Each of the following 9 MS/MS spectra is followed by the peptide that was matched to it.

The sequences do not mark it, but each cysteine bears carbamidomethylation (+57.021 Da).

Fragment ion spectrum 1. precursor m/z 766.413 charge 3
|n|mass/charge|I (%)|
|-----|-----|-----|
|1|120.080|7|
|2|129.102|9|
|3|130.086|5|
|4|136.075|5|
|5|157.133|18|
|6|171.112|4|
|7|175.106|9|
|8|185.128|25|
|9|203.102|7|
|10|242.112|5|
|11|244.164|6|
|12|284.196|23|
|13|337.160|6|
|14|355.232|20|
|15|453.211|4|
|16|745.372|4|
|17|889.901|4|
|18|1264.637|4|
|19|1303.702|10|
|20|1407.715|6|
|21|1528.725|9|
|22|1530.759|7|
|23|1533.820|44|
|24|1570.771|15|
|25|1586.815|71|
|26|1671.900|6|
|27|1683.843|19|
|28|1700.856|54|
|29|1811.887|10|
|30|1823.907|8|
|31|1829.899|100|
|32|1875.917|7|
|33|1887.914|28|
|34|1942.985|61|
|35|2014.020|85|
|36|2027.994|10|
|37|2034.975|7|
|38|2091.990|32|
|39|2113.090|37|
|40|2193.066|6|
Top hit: AIVAIENPADVSVISSRNTGQR [0.90]
Theoretical neutral mass: 2296.2135 Da | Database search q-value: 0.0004 | Order taken from the database: A1-I2, P8-D10, V11-R22
Ion assignments: 1829.899 -> y17, 2014.020 -> y19, 1586.815 -> y15, 1942.985 -> y18, 1700.856 -> y16, 2113.090 -> y20, 185.128 -> b2, 284.196 -> b3, 355.232 -> b4, 1683.843 -> y16-NH3, 157.133 -> a2, 1303.702 -> y12, 1811.887 -> y17-H2O, 171.112 -> internal-VA

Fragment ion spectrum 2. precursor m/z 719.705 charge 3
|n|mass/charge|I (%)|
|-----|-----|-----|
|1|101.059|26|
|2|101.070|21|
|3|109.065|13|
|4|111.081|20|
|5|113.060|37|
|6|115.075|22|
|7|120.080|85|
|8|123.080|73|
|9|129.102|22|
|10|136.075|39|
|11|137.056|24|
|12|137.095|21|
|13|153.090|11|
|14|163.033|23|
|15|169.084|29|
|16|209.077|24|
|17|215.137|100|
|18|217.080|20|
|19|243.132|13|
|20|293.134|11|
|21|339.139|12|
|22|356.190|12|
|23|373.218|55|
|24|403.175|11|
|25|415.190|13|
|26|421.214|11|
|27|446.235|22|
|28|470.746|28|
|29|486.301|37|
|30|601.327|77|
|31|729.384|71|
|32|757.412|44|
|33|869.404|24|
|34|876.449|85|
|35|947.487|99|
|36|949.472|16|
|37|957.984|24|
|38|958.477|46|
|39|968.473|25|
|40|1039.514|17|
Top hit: EIPFAKDFYVAFQDLPTR [0.90]
Theoretical neutral mass: 2156.0942 Da | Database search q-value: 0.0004 | From protein: DNA replication licensing factor MCM6 (Mcm6, P97311) | Residues: 103-120 | Species: Mus musculus | Order taken from the database: E1-I2, P3-V10, P16-R18
Ion assignments: 215.137 -> a2, 947.487 -> y8, 876.449 -> y7, 120.080 -> F immonium, 601.327 -> y5, 729.384 -> y6, 373.218 -> y3, 958.477 -> y16^2 13C, 136.075 -> Y immonium, 486.301 -> y4, 957.984 -> y16^2, 446.235 -> internal-VAFQ, 101.070 -> Q immonium, 949.472 -> y16-NH3^2, 243.132 -> b2, 356.190 -> y3-NH3

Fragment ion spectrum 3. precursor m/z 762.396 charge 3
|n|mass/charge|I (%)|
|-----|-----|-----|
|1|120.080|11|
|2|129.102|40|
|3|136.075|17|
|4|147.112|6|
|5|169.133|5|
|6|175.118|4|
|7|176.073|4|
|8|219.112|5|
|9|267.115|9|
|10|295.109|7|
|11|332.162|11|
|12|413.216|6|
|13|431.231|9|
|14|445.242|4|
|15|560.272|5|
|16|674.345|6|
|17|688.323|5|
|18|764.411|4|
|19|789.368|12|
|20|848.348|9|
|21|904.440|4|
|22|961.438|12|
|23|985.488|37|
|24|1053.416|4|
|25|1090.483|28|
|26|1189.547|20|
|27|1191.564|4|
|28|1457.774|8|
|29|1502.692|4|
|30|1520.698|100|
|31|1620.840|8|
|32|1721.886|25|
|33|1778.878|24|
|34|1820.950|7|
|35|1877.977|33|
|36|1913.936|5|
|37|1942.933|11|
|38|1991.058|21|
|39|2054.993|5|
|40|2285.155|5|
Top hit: YMIGVTYGGDNIPLSPYRIR [0.90]
Theoretical neutral mass: 2284.1674 Da | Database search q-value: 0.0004 | From protein: Filamin-B (Flnb, Q80X90) | Residues: 1588-1607 | Species: Mus musculus | Order taken from the database: Y1-M2, G8-I19
Ion assignments: 1877.977 -> y17, 1721.886 -> y15, 1991.058 -> y18, 136.075 -> Y immonium, 267.115 -> a2, 1457.774 -> y13, 1620.840 -> y14, 295.109 -> b2, 1820.950 -> y16, 2285.155 -> p, 175.118 -> y1

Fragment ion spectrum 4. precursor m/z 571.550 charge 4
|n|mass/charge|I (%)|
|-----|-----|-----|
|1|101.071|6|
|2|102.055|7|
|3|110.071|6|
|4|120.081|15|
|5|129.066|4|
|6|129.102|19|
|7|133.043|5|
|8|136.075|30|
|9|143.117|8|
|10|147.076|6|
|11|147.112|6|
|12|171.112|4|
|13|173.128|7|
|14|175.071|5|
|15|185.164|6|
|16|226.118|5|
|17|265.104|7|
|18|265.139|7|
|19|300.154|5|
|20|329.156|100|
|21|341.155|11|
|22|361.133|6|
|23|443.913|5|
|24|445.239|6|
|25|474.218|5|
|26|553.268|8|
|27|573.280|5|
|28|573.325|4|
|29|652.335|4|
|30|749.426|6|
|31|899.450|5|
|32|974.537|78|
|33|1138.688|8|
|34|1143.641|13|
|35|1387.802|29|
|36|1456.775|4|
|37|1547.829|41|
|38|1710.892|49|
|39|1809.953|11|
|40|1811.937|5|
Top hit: SSGEIVYCGQVFEKSPLRVK [0.90]
Theoretical neutral mass: 2282.1729 Da | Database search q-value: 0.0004 | Order taken from the database: G3-E4, G9-V19
Ion assignments: 1710.892 -> y14, 1547.829 -> y13, 136.075 -> Y immonium, 1387.802 -> y12, 129.102 -> y1-H2O, 120.081 -> F immonium, 1809.953 -> y15, 102.055 -> E immonium, 101.071 -> Q immonium, 361.133 -> b4, 147.076 -> a2, 147.112 -> y1, 175.071 -> b2, 474.218 -> b5, 300.154 -> internal-GEI, 573.280 -> b6, 133.043 -> C(cam) immonium

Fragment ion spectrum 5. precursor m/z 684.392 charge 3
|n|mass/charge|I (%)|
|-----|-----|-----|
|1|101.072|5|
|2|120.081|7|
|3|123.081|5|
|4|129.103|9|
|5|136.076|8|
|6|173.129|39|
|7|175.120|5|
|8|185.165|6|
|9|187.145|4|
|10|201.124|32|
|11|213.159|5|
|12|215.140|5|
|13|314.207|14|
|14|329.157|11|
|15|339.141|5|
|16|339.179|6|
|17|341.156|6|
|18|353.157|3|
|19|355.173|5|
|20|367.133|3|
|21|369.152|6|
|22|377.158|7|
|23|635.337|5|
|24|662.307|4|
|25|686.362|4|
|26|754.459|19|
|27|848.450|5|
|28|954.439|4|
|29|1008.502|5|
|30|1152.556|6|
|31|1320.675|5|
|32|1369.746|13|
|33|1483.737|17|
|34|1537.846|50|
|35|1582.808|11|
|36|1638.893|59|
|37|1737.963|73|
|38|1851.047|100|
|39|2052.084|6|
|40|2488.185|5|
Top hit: TVIVTPSQRDTVPLLAGGAR [0.90]
Theoretical neutral mass: 2050.1535 Da | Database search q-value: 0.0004 | From protein: Phosphoenolpyruvate carboxykinase [GTP], mitochondrial (Pck2, Q8BH04) | Residues: 109-128 | Species: Mus musculus | Order taken from the database: T1-V2, P6-V12, P13-A19
Ion assignments: 1851.047 -> y18, 1737.963 -> y17, 1638.893 -> y16, 1537.846 -> y15, 173.129 -> a2, 201.124 -> b2, 754.459 -> y8, 314.207 -> b3, 185.165 -> internal-VI-CO, 101.072 -> Q immonium, 213.159 -> internal-VI, 175.120 -> y1

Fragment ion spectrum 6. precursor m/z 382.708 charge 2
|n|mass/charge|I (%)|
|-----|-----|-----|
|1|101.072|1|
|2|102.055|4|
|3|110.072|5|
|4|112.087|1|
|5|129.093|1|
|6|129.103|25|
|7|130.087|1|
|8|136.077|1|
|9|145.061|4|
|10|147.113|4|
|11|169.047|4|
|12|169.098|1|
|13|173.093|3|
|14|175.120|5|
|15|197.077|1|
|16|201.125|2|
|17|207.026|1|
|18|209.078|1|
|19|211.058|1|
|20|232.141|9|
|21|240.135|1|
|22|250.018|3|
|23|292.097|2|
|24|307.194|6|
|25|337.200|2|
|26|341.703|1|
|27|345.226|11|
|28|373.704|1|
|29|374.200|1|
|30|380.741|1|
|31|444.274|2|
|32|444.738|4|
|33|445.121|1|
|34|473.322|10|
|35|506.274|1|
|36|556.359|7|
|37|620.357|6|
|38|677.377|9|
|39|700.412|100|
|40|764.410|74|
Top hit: SGM(ox)KIGR [0.99]
Theoretical neutral mass: 763.4011 Da | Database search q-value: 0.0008 | Order taken from the database: none
Ion assignments: 764.410 -> p, 345.226 -> y3, 473.322 -> y4, 232.141 -> y2, 677.377 -> y6, 556.359 -> y5-CH4SO, 620.357 -> y5, 175.120 -> y1, 145.061 -> b2, 292.097 -> b3, 374.200 -> p-NH3^2, 112.087 -> R-NH3 immonium, 373.704 -> p-H2O^2

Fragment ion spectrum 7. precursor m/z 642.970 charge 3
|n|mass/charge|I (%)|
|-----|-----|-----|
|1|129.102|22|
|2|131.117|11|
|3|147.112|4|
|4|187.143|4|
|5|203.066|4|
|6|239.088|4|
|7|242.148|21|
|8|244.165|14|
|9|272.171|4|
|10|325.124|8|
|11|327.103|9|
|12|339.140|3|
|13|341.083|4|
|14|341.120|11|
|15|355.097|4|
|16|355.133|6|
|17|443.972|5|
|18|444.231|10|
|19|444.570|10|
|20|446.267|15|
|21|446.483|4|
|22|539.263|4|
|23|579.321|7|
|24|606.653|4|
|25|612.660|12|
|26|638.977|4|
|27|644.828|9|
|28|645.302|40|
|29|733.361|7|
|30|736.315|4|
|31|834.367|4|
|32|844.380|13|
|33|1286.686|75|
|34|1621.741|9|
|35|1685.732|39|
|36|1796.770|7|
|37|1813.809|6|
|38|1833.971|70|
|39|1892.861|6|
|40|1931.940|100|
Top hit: LQEM(ox)SSKTDSATDTTAPK [0.90]
Theoretical neutral mass: 1925.8888 Da | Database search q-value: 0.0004 | From protein: Fatty acid synthase (Fasn, P19096) | Residues: 2181-2198 | Species: Mus musculus | Order taken from the database: E3-A11, T12-A16
Ion assignments: 1685.732 -> y16, 129.102 -> y1-H2O, 242.148 -> b2, 244.165 -> y2, 1621.741 -> y16-CH4SO, 733.361 -> y7, 1796.770 -> y17-NH3, 1813.809 -> y17, 147.112 -> y1, 834.367 -> y16-H2O^2

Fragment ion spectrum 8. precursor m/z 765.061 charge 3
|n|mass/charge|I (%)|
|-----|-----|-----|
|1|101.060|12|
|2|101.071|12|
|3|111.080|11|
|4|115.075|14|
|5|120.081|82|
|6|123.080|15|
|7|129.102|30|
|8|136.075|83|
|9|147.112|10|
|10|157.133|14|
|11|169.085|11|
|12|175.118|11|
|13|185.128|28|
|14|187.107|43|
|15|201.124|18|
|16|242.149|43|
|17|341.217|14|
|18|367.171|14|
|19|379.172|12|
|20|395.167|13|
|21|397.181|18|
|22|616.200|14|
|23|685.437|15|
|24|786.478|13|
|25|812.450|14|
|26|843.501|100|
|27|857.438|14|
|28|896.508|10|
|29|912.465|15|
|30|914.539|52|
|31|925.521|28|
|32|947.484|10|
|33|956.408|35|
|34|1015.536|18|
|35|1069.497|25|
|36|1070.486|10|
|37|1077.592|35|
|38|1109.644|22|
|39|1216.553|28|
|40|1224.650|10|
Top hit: IQVPNCDEIFYAGTGNLLLR [0.99]
Theoretical neutral mass: 2292.1573 Da | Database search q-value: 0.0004 | From protein: Coatomer subunit alpha (Copa, Q8CIE6) | Residues: 448-467 | Species: Mus musculus | Order taken from the database: I1-Q2, P4-E8, G15-L19
Ion assignments: 843.501 -> y8, 136.075 -> Y immonium, 120.081 -> F immonium, 914.539 -> y9, 242.149 -> b2, 956.408 -> b8, 1077.592 -> y10, 1216.553 -> b10, 1069.497 -> b9, 685.437 -> y6, 616.200 -> internal-PNCDE, 341.217 -> b3, 786.478 -> y7, 101.071 -> Q immonium, 175.118 -> y1, 1224.650 -> y11

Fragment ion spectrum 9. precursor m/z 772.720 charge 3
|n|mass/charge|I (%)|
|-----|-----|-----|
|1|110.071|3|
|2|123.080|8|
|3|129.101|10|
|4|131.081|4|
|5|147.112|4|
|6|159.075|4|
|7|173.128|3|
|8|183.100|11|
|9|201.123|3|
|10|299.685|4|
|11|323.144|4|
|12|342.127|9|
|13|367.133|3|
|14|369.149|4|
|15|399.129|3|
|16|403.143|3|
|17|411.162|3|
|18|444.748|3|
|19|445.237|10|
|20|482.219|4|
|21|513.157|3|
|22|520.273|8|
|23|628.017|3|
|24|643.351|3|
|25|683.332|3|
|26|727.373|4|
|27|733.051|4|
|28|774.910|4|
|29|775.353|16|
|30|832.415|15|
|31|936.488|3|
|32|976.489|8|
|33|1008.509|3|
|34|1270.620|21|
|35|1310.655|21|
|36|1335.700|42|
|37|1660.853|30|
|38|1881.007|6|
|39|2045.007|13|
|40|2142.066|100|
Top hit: SSPPATDPGPVPSSPSQEPPTKR [0.90]
Theoretical neutral mass: 2315.1394 Da | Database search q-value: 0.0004 | From protein: UBX domain-containing protein 1 (Ubxn1, Q922Y1) | Residues: 187-209 | Species: Mus musculus | Order taken from the database: P4-D7, P8-V11, P12-S14, P15-E18, P19-R23
Ion assignments: 2142.066 -> y21, 1660.853 -> y16, 1310.655 -> y12, 2045.007 -> y20, 520.273 -> y9^2, 482.219 -> internal-PPATD, 299.685 -> y5^2

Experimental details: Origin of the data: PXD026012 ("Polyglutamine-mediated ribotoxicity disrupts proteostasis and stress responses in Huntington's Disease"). Species listed for the study: Homo sapiens and Mus musculus. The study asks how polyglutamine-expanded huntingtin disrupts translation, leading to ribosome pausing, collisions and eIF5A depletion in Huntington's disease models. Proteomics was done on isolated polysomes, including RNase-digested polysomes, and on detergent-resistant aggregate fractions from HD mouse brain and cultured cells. Polysome or detergent-resistant aggregate proteins precipitated with methanol-chloroform, reduced, alkylated and trypsin digested in urea. Peptides were separated by nanoLC on a C18 EASY-Spray column and analysed by data-dependent MS/MS on a Q Exactive Plus or Orbitrap Elite. Protein digestion was performed with trypsin. Peaks come from MaxQuant's processed lists, in which most multiply charged fragments are given as 1+.